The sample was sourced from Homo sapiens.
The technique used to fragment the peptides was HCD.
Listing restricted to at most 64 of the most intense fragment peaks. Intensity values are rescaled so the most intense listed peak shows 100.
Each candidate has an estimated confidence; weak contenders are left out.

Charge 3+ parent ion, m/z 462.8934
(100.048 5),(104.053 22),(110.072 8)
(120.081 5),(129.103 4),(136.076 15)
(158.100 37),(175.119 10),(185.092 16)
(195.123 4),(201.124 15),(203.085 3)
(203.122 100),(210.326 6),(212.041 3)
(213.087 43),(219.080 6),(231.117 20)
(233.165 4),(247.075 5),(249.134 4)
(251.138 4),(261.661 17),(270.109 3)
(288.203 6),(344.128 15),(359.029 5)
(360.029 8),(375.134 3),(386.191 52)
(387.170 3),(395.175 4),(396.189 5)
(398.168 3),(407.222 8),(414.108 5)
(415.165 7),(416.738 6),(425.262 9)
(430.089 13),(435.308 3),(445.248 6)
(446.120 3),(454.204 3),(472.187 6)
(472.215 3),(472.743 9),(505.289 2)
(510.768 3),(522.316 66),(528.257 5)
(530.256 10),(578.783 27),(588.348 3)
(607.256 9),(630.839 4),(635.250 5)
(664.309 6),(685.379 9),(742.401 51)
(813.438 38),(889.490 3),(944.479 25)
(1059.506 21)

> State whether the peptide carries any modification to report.
The answer is no.

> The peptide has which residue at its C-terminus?
Arginine, R.

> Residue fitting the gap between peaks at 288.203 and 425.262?
The gap is 137.059, which matches histidine (H), residue mass 137.059.

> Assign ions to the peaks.
175.119 (y1), 288.203 (y2), 425.262 (y3), 522.316 (y4), 261.661 (y4²⁺), 685.379 (y5), 742.401 (y6), 813.438 (y7), 407.222 (y7²⁺), 944.479 (y8), 472.743 (y8²⁺), 1059.506 (y9), 530.256 (y9²⁺), 578.783 (y10²⁺), 386.191 (y10³⁺), 231.117 (b2), 505.289 (y4-NH3), 203.122 (a2), 185.092 (int PD-CO), 203.085 (int MA), 213.087 (int PD), 219.080 (int DM-CO), 247.075 (int DM), 344.128 (int PDM), 375.134 (int DMAG), 415.165 (int PDMA), 472.187 (int PDMAG), 635.250 (int PDMAGY), 104.053 (imm M), 110.072 (imm H), 136.076 (imm Y)

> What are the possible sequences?
MVPDMAGYPHIR, probability 99%